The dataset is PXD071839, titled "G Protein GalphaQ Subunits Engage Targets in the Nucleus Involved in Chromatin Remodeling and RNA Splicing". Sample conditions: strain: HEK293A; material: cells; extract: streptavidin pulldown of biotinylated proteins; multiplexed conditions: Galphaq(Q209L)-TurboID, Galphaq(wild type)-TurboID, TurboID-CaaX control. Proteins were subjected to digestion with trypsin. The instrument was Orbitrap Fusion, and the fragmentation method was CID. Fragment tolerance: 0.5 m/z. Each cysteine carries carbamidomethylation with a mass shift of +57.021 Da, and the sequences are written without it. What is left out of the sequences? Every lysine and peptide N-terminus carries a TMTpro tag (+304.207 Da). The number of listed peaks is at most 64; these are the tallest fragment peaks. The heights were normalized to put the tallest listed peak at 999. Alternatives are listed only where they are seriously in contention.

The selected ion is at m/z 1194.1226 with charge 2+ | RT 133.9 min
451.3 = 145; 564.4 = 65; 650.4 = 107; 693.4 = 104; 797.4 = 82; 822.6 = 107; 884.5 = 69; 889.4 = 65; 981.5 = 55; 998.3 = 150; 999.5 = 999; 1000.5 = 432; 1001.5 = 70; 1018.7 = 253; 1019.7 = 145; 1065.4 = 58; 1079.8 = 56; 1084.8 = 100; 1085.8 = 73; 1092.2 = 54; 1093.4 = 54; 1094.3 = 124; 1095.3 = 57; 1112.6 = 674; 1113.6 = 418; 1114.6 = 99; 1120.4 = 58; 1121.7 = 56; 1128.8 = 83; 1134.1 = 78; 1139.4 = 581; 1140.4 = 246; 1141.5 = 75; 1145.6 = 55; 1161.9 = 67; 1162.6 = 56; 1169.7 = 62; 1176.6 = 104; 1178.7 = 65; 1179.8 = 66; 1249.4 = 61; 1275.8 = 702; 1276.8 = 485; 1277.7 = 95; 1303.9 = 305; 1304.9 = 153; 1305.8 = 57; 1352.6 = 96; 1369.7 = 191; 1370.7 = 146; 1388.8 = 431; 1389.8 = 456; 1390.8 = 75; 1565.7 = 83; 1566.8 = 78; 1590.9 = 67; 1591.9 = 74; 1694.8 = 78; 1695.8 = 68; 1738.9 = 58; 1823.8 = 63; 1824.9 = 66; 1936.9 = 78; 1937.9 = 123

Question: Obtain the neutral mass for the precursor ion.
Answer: 2386.231 Da. Working: subtract the proton mass 1.00728 from the m/z, then multiply by 2.

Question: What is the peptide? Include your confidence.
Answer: SEEFSDLPCPVEEIK - near certain, 99%

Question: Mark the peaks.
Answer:
451.3	y1
564.4	y2
650.4	b3
693.4	y3
797.4	b4
822.6	y4
884.5	b5
981.5	b6-H2O
999.5	b6
1000.5	b6 iso1
1018.7	y6
1019.7	y6 iso1
1112.6	b7
1113.6	b7 iso1
1178.7	y7
1275.8	y8
1276.8	y8 iso1
1352.6	b9-NH3
1369.7	b9
1370.7	b9 iso1
1388.8	y9
1389.8	y9 iso1
1565.7	b11
1566.8	b11 iso1
1590.9	y11
1591.9	y11 iso1
1694.8	b12
1695.8	b12 iso1
1823.8	b13
1824.9	b13 iso1
1936.9	b14

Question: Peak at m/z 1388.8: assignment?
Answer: m/z: 1388.8 | Ion: y9 | Description: the last 9 residues (LPCPVEEIK), charge 1+

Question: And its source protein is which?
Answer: Biorientation of chromosomes in cell division protein 1-like 1 (BOD1L1, Q8NFC6), residues 277 to 291.

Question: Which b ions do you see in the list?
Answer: b3, b4, b5, b6, b7, b9, b11, b12, b13 and b14.

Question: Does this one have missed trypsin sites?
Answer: Missed cleavages: none.